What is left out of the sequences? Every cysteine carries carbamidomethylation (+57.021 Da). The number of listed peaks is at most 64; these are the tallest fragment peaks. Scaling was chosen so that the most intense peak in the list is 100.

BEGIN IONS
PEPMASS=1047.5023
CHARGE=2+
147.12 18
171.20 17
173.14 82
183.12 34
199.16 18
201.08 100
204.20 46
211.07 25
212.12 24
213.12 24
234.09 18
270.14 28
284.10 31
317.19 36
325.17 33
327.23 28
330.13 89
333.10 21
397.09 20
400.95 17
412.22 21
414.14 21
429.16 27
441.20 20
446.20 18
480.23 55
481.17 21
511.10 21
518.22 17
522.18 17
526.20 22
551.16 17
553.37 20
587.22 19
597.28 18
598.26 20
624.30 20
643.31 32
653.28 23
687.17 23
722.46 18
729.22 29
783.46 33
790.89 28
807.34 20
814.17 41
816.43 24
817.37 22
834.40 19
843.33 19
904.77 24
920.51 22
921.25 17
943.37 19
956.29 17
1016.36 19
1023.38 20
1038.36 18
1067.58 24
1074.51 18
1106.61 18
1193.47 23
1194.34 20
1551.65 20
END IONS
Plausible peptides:
* SIEVNPNFSWNYYYLGK: 99%
Mods: none
Formula: C100H136N22O28
Monoisotopic mass: 2092.9894 Da
Share of listed intensity explained: 43%
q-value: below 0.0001
Source protein: Tetratricopeptide TPR_2 (Tery_0626, Q118K6)
Location: 29-45
Observed mass: 2092.990 Da
Stretches of unproven order: S1-I2, P6-F8, N11-Y12
Peak annotations:
147.12 → y(1)
173.14 → a(2)
183.12 → b(2)-H2O
201.08 → b(2)
204.20 → y(2)
317.19 → y(3)
330.13 → b(3)
412.22 → b(4)-NH3
429.16 → b(4)
480.23 → y(4)
481.17 → y(4) isotope
526.20 → b(5)-NH3
597.28 → y(9)^2
643.31 → y(5)
920.51 → y(7)
1038.36 → precursor-H2O^2
1106.61 → y(8)
1193.47 → y(9)
1194.34 → y(9) isotope
1551.65 → y(12)

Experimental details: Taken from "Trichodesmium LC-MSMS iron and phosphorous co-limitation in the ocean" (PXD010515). The sample originates from Trichodesmium erythraeum IMS101. Recorded for this sample: strain: IMS101. The digesting enzyme was trypsin. Spectra from Orbitrap Fusion. Fragment tolerance: 0.5 m/z.